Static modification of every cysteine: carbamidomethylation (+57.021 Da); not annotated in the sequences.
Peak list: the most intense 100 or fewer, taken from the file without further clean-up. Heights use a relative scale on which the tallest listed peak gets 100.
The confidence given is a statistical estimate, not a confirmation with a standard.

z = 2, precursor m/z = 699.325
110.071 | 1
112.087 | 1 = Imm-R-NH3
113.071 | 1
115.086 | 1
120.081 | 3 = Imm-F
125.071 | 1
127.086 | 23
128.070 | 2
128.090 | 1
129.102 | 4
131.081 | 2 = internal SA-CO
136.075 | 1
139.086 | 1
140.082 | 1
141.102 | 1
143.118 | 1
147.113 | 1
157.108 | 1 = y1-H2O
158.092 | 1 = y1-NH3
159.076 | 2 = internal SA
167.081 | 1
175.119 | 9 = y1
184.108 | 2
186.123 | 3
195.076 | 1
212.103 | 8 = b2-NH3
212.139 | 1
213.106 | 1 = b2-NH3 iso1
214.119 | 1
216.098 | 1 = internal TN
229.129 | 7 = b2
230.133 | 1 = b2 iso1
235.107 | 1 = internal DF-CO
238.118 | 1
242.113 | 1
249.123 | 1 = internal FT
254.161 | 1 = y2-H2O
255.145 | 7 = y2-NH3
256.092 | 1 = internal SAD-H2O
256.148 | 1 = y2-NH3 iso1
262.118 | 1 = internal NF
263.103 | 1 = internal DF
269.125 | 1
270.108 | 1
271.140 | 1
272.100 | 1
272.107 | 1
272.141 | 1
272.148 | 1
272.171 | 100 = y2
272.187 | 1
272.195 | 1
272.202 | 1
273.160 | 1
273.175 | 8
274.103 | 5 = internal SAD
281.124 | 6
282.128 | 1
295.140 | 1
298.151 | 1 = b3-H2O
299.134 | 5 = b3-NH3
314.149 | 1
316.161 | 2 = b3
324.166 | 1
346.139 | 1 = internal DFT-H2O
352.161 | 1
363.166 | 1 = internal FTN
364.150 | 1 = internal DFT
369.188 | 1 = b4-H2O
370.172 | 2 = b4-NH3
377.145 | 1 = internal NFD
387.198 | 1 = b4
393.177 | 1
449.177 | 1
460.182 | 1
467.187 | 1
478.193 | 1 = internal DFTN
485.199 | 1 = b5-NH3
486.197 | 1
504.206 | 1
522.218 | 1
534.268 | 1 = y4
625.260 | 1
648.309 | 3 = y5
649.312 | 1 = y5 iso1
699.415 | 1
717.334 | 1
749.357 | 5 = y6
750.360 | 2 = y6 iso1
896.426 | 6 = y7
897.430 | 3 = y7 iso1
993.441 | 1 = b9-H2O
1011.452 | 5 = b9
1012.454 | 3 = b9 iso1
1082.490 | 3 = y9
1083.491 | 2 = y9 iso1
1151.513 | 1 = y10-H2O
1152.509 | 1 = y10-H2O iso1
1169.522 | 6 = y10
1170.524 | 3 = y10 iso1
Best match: (carb)-GKSADFTNFDPR (99%)
Modifications: carbamylation on the N-terminus; Chemical formula: C60H88N18O21; Bonds covered: 10 of 11; From protein: Carbonic anhydrase 2 (CA2, P00918); Residues: 170-181; Precursor neutral mass: 1396.635 Da

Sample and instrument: Sample: Homo sapiens. Sample details: clinical group: histologically normal; time: adult; material: kidney; extract: SDS-PAGE gel protein fractionation; method: gel fractionation, LTQ Orbitrap Velos; fraction: 11. Proteins were proteolysed with trypsin. Fragment ions were generated by HCD.